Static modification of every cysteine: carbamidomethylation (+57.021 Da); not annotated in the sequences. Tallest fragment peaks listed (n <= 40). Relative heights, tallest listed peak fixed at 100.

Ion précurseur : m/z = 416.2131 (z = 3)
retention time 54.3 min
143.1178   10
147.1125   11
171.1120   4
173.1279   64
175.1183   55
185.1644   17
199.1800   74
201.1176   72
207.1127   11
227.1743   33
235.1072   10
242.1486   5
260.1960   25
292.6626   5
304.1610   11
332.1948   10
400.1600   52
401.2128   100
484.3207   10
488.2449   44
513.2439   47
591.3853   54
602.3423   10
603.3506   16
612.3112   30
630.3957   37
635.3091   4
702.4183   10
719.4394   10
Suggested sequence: DFHLVFSPER - very strong
PTMs: none
Elemental formula: C58H83N15O16
Theoretical neutral mass: 1245.6142 Da
Precursor mass error: +2.6 ppm
Intensity explained: 42%
Cleavages seen: 7 of 9
Neutral mass: 1245.617 Da
Stretches of unproven order: D1-H3
Fragment ions: 401.2128 y3 | 175.1183 y1 | 400.1600 b3 | 513.2439 b4 | 488.2449 y4 | 612.3112 b5 | 304.1610 y2 | 235.1072 a2 | 635.3091 y5

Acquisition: Sample details: organism: Homo sapiens; material: dental calculus (ancient). The proteins underwent trypsin digestion. For these measurements the instrument was Q Exactive HF.